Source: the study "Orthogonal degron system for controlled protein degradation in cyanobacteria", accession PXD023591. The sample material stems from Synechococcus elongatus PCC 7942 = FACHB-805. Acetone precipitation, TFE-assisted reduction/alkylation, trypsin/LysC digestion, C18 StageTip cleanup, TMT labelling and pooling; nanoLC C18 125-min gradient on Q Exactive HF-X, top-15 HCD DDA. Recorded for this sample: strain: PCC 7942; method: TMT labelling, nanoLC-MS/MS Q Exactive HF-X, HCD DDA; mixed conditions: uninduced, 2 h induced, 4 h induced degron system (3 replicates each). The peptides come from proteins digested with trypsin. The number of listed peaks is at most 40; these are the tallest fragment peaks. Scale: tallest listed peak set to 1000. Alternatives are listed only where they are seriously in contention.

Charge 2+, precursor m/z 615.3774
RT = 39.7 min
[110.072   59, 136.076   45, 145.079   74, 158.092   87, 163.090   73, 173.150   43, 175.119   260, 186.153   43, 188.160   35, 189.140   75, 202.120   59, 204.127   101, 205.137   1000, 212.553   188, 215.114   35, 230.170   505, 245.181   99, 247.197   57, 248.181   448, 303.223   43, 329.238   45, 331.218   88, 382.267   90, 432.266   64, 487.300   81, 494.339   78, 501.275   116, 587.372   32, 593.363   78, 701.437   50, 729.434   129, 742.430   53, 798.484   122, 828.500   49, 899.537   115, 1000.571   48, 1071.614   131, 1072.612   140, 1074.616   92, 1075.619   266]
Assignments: y1 at 175.119, y7 at 701.437, y8 at 798.484, b1 at 331.218, b2 at 432.266, b5 at 729.434, b6 at 828.500, b7 at 899.537, y1-NH3 at 158.092, y2-NH3 at 215.114, a1 at 303.223, whole tag at 230.170
Leading candidate: (+229.16)-TTPSIVAVGR
How sure: 0.99
Competing matches: none found
Modifications: a TMT 6/10/11-plex tag on the N-terminus; Theoretical neutral mass: 1228.7342 Da; Precursor mass error: +4.9 ppm; Residues whose order the peaks leave open: S4-I5, V8-G9